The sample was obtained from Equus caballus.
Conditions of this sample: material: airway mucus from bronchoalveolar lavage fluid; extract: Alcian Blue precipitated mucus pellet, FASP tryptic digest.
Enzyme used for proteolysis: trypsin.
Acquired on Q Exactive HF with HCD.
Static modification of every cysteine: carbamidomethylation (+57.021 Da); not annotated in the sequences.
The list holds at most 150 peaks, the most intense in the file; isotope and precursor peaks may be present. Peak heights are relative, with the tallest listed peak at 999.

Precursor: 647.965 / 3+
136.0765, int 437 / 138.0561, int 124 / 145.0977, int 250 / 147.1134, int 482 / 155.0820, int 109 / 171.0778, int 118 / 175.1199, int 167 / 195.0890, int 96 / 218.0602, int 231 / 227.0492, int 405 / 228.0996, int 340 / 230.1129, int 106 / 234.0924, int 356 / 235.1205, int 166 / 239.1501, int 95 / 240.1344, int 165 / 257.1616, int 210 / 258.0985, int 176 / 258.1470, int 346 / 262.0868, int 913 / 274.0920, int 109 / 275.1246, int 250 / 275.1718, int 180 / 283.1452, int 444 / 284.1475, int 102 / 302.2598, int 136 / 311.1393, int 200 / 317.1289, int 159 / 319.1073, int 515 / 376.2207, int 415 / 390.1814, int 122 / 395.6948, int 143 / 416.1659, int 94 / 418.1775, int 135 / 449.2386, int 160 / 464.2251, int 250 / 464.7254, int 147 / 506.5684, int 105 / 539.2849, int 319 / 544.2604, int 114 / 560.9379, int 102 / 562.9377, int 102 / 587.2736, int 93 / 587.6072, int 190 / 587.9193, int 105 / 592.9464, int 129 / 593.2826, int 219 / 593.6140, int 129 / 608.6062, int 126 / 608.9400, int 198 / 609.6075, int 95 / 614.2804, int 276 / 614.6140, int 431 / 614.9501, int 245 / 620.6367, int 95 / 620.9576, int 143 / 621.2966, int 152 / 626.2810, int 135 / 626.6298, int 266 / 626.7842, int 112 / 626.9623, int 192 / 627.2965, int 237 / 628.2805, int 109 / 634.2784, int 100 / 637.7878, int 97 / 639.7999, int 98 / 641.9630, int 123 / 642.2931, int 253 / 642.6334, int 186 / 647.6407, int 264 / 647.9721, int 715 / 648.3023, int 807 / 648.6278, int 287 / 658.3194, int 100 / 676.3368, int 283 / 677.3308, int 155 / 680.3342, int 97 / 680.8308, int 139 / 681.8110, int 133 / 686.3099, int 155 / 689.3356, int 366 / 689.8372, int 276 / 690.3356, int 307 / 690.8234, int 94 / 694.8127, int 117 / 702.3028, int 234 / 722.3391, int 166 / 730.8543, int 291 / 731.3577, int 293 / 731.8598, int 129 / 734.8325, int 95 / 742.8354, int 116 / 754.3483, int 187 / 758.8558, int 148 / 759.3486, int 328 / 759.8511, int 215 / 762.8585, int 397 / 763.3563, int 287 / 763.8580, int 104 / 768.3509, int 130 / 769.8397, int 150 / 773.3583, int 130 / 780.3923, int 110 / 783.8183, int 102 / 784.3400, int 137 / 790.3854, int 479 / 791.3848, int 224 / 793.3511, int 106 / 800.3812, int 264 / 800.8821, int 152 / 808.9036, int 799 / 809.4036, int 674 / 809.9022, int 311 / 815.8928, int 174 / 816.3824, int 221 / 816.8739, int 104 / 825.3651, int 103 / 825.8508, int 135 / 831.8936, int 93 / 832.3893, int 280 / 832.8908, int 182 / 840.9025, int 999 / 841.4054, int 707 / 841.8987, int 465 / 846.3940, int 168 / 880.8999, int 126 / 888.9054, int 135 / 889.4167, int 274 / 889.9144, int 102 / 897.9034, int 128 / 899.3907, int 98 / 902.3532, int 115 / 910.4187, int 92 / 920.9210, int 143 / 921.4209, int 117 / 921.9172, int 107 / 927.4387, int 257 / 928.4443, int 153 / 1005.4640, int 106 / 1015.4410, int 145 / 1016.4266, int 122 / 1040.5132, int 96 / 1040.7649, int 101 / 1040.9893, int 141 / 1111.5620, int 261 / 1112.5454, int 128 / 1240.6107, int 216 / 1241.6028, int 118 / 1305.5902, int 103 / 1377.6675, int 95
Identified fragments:
840.9025: y14++
262.0868: b2
808.9036: y14-CH4SO++
841.4054: y14++ isotope
809.4036: y14-CH4SO++ isotope
319.1073: b3
147.1134: y1
790.3854: y6
136.0765: immonium Y
614.6140: y15+++ isotope
376.2207: y3
762.8585: y12++
689.3356: y11++
234.0924: a2
258.1470: y2-NH3
539.2849: y4
809.9022: y14-CH4SO++ 2nd isotope
690.3356: y11++ 2nd isotope
731.3577: y12-CH4SO++ isotope
730.8543: y12-CH4SO++
763.3563: y12++ isotope
676.3368: y5
832.3893: y14-NH3++
614.2804: y15+++
689.8372: y11++ isotope
626.6298: precursor-CH4SO+++
1111.5620: y9
927.4387: y7
642.2931: precursor-NH3+++
464.2251: y7++
614.9501: y15+++ 2nd isotope
627.2965: precursor-CH4SO+++ 2nd isotope
702.3028: b12++
218.0602: internal CG
791.3848: y6 isotope
1240.6107: y10
257.1616: y2-H2O
626.9623: precursor-CH4SO+++ isotope
754.3483: y12-NH3++
642.6334: precursor-NH3+++ isotope
832.8908: y14-NH3++ isotope
275.1718: y2
317.1289: internal CGV
928.4443: y7 isotope
464.7254: y7++ isotope
1015.4410: b9
395.6948: y6++
920.9210: y15++
680.8308: y11-NH3++
825.8508: b14-NH3++
418.1775: b4
773.3583: y6-NH3
731.8598: y12-CH4SO++ 2nd isotope
641.9630: precursor-H2O+++
390.1814: a4
921.4209: y15++ isotope
902.3532: b8
921.9172: y15++ 2nd isotope
230.1129: internal TQ
763.8580: y12++ 2nd isotope
825.3651: b14-H2O++
560.9379: y14+++
680.3342: y11-H2O++
1377.6675: y11
416.1659: b7++
831.8936: y14-H2O++
910.4187: y7-NH3
Likeliest peptide: TCGVM(ox)HEALHNHYTQK (prob. 99%)
Calculated mass: 1940.8622 Da | Explained intensity: 56% | Residues the ladder does not order: none